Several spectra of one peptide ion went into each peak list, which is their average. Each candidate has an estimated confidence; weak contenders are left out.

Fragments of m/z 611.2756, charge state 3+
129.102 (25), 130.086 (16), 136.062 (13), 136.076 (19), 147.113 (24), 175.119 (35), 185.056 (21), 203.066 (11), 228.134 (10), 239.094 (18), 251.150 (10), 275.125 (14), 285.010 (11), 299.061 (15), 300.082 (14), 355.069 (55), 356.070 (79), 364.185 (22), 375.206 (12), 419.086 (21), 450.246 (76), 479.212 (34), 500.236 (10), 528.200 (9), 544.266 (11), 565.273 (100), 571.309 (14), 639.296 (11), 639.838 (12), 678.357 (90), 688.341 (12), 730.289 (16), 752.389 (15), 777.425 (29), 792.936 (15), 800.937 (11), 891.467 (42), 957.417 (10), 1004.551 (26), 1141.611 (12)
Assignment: DDS(ph)GVHHLNVLDFQR [99%]
Chemical formula: C75H115N24O28P; Theoretical neutral mass: 1830.8050 Da; Intensity explained: 58%; Organism: Escherichia coli
Peak annotations: [(175.119, "y1+"), (450.246, "y3+"), (565.273, "y4+"), (678.357, "y5+"), (777.425, "y6+"), (891.467, "y7+"), (1004.551, "y8+"), (1141.611, "y9+"), (571.309, "y9++"), (639.838, "y10++"), (528.200, "b9++"), (752.389, "y13-H3PO4++"), (300.082, "b3-H3PO4+"), (730.289, "b7-H3PO4+"), (957.417, "b9-H3PO4+"), (479.212, "b9-H3PO4++"), (203.066, "a2+"), (228.134, "int LN"), (251.150, "int HL"), (275.125, "int HH")]

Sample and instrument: Organism(s): Escherichia coli. Fragmentation: HCD.